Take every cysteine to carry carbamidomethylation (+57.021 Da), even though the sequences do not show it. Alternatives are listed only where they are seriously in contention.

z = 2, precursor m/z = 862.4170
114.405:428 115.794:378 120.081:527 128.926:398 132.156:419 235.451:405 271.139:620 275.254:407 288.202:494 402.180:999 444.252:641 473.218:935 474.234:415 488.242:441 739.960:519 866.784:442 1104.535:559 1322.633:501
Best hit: [Carbamyl]-NLMAFATASMAQPATR
Assignment confidence: weak, 40%
Other contenders: none
Observed mass: 1722.819 Da
Fragment ions:
114.405 428 ?
115.794 378 ?
120.081 527 imm. F
128.926 398 ?
132.156 419 ?
235.451 405 ?
271.139 620 b2
275.254 407 ?
288.202 494 ?
402.180 999 b3
444.252 641 y4
473.218 935 b4
474.234 415 ?
488.242 441 ?
739.960 519 ?
866.784 442 ?
1104.535 559 y11
1322.633 501 y13

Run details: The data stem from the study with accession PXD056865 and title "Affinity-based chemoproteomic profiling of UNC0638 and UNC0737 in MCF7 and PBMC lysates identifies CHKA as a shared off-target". Sample from Homo sapiens. Recorded for this sample: strain: peripheral blood mononuclear cells; material: whole cell lysate; extract: affinity pull-down on immobilised UNC0965 (biotinylated UNC0638). The protease used was trypsin. Measurements were performed with Q Exactive as the instrument. The software merged each recognised isotope cluster into one peak at charge 1.